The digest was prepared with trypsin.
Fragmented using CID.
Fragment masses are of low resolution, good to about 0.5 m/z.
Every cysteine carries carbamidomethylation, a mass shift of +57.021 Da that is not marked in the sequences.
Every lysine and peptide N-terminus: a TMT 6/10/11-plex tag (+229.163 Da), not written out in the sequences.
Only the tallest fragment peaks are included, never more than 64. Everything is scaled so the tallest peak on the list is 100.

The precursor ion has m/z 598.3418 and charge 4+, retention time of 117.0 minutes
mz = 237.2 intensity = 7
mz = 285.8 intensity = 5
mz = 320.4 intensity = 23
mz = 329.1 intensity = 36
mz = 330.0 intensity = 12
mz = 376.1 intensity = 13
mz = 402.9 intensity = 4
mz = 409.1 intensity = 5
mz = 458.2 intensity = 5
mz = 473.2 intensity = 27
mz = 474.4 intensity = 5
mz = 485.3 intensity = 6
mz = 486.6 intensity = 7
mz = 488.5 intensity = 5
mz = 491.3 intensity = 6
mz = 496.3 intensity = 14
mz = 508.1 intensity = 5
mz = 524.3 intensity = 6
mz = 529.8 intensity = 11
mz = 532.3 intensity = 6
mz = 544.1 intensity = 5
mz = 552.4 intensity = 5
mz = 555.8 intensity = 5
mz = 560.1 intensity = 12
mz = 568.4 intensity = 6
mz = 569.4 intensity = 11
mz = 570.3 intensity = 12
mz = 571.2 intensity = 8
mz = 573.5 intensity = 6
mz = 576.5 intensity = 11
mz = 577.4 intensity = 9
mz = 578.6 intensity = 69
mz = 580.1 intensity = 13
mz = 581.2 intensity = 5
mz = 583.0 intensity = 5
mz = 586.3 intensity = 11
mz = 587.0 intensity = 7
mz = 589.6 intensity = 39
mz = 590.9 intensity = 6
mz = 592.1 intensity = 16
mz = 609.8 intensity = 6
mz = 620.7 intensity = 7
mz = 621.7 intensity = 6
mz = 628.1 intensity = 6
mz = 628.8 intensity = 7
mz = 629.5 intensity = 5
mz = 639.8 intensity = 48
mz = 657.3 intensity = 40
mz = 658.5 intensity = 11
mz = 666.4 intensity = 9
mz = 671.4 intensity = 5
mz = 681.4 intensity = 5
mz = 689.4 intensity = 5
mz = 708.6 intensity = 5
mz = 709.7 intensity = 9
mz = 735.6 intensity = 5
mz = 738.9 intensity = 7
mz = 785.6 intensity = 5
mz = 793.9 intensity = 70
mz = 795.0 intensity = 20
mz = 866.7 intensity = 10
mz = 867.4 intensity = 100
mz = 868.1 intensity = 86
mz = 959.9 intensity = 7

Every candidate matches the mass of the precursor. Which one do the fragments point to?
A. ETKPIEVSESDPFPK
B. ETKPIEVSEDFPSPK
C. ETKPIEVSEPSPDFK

Option B, ETKPIEVSEDFPSPK.

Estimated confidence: high
Annotation:
m/z 867.4: b11²⁺
m/z 793.9: b10²⁺
m/z 578.6: b6²⁺
m/z 657.3: y4
m/z 329.1: y4²⁺
m/z 473.2: y2
m/z 376.1: y1
m/z 560.1: y3
m/z 658.5: y4+i
m/z 738.9: y11²⁺
m/z 568.4: y8²⁺
m/z 474.4: y2+i